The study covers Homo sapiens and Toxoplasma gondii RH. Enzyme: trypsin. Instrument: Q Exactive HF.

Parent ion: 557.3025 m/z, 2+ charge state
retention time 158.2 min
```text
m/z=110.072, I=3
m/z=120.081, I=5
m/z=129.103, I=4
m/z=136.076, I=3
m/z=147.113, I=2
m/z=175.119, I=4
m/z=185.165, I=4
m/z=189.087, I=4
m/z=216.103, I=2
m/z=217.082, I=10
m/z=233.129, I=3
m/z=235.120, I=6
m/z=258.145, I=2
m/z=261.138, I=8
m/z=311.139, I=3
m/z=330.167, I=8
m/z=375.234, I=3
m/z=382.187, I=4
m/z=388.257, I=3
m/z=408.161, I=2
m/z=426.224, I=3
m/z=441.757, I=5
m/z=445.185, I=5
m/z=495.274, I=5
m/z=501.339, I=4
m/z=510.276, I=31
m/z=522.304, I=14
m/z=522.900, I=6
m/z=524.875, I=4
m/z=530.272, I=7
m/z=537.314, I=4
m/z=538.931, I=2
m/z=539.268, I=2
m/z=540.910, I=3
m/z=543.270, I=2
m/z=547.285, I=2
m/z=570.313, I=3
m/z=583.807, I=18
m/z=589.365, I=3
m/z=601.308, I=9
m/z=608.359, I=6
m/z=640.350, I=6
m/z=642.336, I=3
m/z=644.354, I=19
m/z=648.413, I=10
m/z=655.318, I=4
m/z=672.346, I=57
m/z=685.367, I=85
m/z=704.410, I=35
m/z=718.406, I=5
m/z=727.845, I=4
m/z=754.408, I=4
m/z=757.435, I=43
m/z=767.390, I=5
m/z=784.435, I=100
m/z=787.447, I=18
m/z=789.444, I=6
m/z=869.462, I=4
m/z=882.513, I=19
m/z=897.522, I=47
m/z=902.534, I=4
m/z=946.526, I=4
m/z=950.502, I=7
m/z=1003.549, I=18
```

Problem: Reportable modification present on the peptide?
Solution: No, nothing to report.

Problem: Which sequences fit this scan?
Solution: SELVYFLSR [almost certain, 99%]

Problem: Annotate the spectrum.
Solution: [(784.44, "y6"), (685.37, "y5"), (897.52, "y7"), (522.30, "y4"), (217.08, "b2"), (330.17, "b3"), (120.08, "imm F"), (175.12, "y1"), (189.09, "a2"), (136.08, "imm Y"), (375.23, "y3")]
Looks chimeric with: RPFEAAIPHFILQK, 3+, precursor 556.32. Ions: y1 147.11, y3 388.26, y4 501.34, b4 530.27, b5 601.31, y5 648.41, b6 672.35